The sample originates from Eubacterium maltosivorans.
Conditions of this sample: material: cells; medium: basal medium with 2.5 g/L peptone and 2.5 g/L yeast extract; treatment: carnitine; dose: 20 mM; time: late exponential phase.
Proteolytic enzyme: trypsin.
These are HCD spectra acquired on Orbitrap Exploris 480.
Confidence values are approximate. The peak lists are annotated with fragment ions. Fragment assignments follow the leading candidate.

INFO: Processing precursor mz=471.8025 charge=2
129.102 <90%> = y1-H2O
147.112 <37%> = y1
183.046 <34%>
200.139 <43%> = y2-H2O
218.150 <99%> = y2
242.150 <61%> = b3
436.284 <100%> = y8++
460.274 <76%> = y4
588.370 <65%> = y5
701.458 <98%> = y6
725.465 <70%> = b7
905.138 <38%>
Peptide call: AGLLKLEAK
Match confidence: 99%
Could also be: none
Modifications: none | Calculated monoisotopic mass: 941.5910 Da | Precursor error: -0.6 ppm | Matched intensity: 91% | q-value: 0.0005 | Protein: Carbon monoxide dehydrogenase (cooS, A0A4P9CC47) | Location: 490-498